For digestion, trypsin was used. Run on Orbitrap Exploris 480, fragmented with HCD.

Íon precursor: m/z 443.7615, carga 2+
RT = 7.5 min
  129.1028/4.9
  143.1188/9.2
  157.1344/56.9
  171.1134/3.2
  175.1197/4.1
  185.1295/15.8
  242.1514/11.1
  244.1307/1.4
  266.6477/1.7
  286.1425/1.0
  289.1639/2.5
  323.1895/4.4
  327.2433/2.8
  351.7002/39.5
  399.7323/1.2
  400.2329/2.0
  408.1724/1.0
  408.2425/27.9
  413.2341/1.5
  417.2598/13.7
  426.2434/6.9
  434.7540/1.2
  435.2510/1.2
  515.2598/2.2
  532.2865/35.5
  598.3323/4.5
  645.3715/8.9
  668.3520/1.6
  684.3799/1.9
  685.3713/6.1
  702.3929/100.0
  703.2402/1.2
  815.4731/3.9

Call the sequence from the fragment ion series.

The precursor ion at m/z 443.7615 carries charge 2+, so its neutral mass is 885.508 Da.

y ions in order from the C-terminus, measured from water plus a proton (19.018):
y1 175.1197: +156.1019 = R
y2 289.1639: +114.0442 = N
y3 417.2598: +128.0959 = K
y4 532.2865: +115.0267 = D
y5 645.3715: +113.0850 = L/I
y6 702.3929: +57.0214 = G
y7 815.4731: +113.0802 = L/I
Remaining mass between the last y ion and MH+: 71.04 = A

b ions read from the N-terminal end; the starting point is a proton (1.007):
b2 185.1295: +184.1222 = maybe A + L/I; order not shown
b3 242.1514: +57.0219 = G

The peptide assignment is ALGIDKNR, for which the calculated mass is 885.503 Da. Telling L from I takes more than these masses.

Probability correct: 99%
Matched peaks: y1 at 175.1197, y2 at 289.1639, y3 at 417.2598, y4 at 532.2865, y4++ at 266.6477, y5 at 645.3715, y5++ at 323.1895, y6 at 702.3929, y6++ at 351.7002, y7 at 815.4731, y7++ at 408.2425, b2 at 185.1295, b3 at 242.1514, y3-NH3 at 400.2329, y4-NH3 at 515.2598, y6-H2O at 684.3799, y6-NH3 at 685.3713, y7-NH3++ at 399.7323, a2 at 157.1344, precursor-H2O++ at 434.7540, precursor-NH3++ at 435.2510, internal LG-CO at 143.1188, internal LG at 171.1134, internal DK at 244.1307, internal GID at 286.1425